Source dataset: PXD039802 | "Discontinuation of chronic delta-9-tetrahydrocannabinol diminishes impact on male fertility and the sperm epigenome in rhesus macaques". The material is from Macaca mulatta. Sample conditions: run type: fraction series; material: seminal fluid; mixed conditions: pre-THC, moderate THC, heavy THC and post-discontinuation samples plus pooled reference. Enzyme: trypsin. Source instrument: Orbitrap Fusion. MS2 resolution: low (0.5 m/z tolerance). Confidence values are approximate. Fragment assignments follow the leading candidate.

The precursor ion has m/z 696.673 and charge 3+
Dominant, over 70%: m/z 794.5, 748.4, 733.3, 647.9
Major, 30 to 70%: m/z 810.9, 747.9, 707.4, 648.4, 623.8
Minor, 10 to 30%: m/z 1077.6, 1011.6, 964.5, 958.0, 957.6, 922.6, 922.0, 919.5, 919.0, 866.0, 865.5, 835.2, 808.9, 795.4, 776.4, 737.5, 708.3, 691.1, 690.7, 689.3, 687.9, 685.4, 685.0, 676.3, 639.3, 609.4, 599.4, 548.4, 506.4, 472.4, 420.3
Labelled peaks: 472.4 y4+, 609.4 y5+ +H, 737.5 y6+ +Q, 1011.6 y8+ +NC[Carbamidomethyl], 506.4 y8++, 599.4 y10++ +GE, 647.9 y11++ +P, 835.2 y15++, 420.3 b1+ +[TMTpro]-D, 707.4 b4+ +ASE, 794.5 b5+ +S, 1077.6 b8+ +PGE, 676.3 b10++ +NC[Carbamidomethyl], 808.9 b12++ +QH, 865.5 b13++ +L, 922.0 b14++ +L, 957.6 b15++ +A, 689.3 b4-H2O+, 776.4 b5-H2O+, 708.3 b4+ iso1, 795.4 b5+ iso1
ID: [TMTpro]-DASESPGENC[Carbamidomethyl]QHLLAR (confident, 99%)
Mods: a TMTpro tag on the N-terminus and carbamidomethylation on C10
Formula: C79[13C]7H139N25[15N]2O31S
Intensity explained: 50%
Cleavages seen: 11 of 15
Observed mass: 2086.997 Da
Order taken from the database: A2-E4, G7-E8, N9-C10